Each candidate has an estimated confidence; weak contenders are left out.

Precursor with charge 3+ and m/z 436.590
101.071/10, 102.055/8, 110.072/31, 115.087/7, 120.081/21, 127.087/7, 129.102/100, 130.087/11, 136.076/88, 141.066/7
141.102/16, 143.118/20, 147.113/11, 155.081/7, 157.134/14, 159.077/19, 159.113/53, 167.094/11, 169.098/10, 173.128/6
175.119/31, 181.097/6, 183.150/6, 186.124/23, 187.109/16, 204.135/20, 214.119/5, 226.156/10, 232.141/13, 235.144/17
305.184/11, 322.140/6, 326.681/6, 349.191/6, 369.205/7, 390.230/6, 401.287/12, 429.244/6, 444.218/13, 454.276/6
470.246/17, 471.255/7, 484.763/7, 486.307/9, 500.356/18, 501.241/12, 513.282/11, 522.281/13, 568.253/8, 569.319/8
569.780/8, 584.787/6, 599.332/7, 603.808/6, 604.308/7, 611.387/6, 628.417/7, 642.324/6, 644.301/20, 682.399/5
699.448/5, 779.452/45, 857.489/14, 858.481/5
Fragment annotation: y1 = 175.12, y3 = 401.29, y4 = 500.36, y5 = 628.42, y6 = 699.45, y5-NH3 = 611.39, a1 = 167.09, imm(Q) = 101.07, imm(H) = 110.07
Peptide call: H(cam)NKTAAQVLIR
Probability correct: 25%
Runners-up: (cam)-HNKTAAQVLIR [10%]

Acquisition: The sample analysed here came from Equus caballus. The study examines how the proteome and transcriptome of the equine embryo change during maternal recognition of pregnancy. Embryos were collected by uterine flushing from mares on days 10 to 13 after ovulation, and proteins were compared mainly between small (≤5 mm) and large (≥7 mm) embryos. Sample conditions: material: embryo (conceptus). Proteins were subjected to digestion with trypsin. Mass spectrometer: Q Exactive HF. Fragmentation method: HCD.